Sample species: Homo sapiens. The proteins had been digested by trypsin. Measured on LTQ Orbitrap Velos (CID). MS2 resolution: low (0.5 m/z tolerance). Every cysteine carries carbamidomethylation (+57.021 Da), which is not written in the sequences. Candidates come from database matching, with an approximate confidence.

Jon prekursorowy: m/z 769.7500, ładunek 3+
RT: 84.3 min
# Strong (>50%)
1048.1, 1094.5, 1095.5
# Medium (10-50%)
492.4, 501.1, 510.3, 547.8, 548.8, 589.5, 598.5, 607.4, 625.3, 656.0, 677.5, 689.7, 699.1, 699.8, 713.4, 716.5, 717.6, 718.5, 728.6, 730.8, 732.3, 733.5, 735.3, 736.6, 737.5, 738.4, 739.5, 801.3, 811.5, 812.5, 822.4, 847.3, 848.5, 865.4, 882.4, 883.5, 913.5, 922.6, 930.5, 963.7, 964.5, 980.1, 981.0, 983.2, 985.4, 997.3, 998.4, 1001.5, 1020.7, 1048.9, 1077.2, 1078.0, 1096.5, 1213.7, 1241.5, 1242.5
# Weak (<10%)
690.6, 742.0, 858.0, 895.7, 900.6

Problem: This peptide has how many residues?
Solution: 20 residues in total.

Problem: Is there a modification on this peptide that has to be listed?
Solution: Yes. On the peptide: a heavy SILAC label on K3, a heavy SILAC label on K9 and a heavy SILAC label on K20.

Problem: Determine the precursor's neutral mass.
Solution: Subtract 1.00728 from the m/z and multiply the result by 3: 2306.228 Da.

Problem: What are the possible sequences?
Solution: VLK[Label:13C(6)15N(2)]DSLHEK[Label:13C(6)15N(2)]FPDAGEDELLK[Label:13C(6)15N(2)]
Certainty: 0.99

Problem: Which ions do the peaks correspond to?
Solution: 510.3 (y4); 547.8 (y10++); 598.5 (b10-H2O++); 607.4 (b10++); 625.3 (y5); 656.0 (b11++); 689.7 (y12++); 699.1 (y18+++); 713.4 (b12++); 801.3 (b7); 811.5 (y7); 812.5 (y7 iso1); 822.4 (y14++); 865.4 (y8-NH3); 882.4 (y8); 883.5 (y8 iso1); 913.5 (b8-NH3 or y16-H2O++); 922.6 (y16++); 930.5 (b8); 980.1 (y17++); 997.3 (y9); 998.4 (y9 iso1); 1020.7 (b18++); 1048.1 (y18++); 1077.2 (b19++); 1094.5 (y10); 1095.5 (y10 iso1); 1213.7 (b10); 1241.5 (y11); 1242.5 (y11 iso1)

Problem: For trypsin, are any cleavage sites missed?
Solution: No, none.

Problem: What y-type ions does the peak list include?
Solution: y4, y5, y7, y8, y9, y10, y11, y12, y14, y16, y17 and y18.